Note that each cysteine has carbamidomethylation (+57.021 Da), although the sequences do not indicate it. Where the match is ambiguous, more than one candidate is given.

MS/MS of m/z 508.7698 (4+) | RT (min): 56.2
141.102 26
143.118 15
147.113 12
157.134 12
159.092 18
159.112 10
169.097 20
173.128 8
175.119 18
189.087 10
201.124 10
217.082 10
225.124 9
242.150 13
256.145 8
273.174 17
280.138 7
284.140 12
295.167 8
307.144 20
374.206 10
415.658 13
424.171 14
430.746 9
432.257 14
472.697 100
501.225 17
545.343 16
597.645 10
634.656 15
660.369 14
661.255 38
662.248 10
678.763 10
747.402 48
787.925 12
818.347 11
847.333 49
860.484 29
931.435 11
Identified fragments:
175.119 y1 +R
432.257 y3 +KE
545.343 y4 +L
273.174 y4(2+)
660.369 y5 +D
747.402 y6 +S
374.206 y6(2+)
860.484 y7 +I
430.746 y7(2+)
787.925 y14(2+)
597.645 y16(3+) +SE
242.150 b2 +LQ
225.124 b2-NH3
Ranked matches:
* LQSETADKDAIISDLKER (good, 90%)
Mods: none; Formula: C85H146N24O33; Theoretical neutral mass: 2031.0484 Da; Precursor mass error: +0.8 ppm; Cleavages seen: 8 of 17; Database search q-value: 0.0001; Order not fixed by the main ion series: L1-Q2, S3-E4, T5-I11, K16-E17

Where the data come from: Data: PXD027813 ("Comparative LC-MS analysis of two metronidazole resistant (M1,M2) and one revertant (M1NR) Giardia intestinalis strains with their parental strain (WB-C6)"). The sample is from Giardia lamblia ATCC 50803. Conditions of this sample: material: trophozoite cells; medium: TYI-S-33; strain: WB-C6; genotype: parental, metronidazole sensitive. Enzymatic digestion was performed using trypsin. Recorded with HCD fragmentation (instrument: Q Exactive Plus).